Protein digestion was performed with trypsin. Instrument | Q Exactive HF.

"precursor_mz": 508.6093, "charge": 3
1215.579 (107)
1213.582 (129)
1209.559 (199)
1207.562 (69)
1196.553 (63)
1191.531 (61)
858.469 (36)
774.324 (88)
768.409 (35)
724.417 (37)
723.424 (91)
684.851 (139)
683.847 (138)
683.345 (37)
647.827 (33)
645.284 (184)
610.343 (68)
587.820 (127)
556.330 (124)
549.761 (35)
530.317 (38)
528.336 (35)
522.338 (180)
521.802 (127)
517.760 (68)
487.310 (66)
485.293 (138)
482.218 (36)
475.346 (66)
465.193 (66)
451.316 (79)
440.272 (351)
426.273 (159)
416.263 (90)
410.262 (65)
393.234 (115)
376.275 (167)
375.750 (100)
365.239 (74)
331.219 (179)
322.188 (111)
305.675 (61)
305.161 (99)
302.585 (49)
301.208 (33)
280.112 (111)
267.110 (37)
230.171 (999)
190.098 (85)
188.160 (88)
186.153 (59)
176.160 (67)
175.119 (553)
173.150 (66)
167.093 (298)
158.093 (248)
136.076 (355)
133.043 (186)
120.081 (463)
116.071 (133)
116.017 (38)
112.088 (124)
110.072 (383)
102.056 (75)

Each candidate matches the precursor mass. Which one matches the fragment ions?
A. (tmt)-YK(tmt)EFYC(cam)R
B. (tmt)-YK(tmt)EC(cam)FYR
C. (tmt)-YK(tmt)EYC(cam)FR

Choose C, (tmt)-YK(tmt)EYC(cam)FR. The matched b and y ions number 6 for A, 6 for B and 9 for C.

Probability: 99%
Fragment assignments:
175.119	y1
322.188	y2
482.218	y3
645.284	y4
774.324	y5
393.234	b1
375.750	b2++
440.272	b3++
521.802	b4++
158.093	y1-NH3
305.161	y2-NH3
465.193	y3-NH3
365.239	a1
102.056	immonium E
112.088	immonium R-NH3
120.081	immonium F
133.043	immonium C(cam)
136.076	immonium Y
230.171	cleaved tag